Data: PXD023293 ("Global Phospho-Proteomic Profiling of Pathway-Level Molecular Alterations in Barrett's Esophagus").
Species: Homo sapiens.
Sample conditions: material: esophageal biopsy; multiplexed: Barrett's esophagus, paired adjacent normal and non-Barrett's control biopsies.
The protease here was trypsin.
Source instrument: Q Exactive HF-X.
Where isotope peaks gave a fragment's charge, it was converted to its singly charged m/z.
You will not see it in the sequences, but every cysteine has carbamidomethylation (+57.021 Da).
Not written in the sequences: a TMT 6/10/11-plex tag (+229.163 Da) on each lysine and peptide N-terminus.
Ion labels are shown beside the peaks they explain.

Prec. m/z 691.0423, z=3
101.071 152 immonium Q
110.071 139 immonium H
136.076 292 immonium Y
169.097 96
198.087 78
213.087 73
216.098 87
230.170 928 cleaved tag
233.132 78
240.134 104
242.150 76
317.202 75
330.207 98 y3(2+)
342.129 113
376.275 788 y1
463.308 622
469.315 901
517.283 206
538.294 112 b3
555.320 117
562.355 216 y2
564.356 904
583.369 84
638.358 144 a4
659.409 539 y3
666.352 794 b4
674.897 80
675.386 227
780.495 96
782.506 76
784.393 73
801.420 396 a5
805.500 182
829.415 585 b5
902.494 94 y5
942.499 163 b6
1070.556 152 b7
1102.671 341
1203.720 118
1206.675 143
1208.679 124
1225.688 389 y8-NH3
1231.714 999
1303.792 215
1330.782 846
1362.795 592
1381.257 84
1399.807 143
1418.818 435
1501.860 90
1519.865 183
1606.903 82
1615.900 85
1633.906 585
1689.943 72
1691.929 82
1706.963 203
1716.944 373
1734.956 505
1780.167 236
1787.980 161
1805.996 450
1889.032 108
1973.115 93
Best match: HGNQYIQVNEPWK
P(correct): 99%
Could also be: n/a
Modifications: only the fixed ones | Calculated monoisotopic mass: 2070.1053 Da | Error: -0.1 ppm | Matched intensity: 34% | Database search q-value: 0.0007 | Species: Homo sapiens | Stretches of unproven order: H1-N3, N9-E10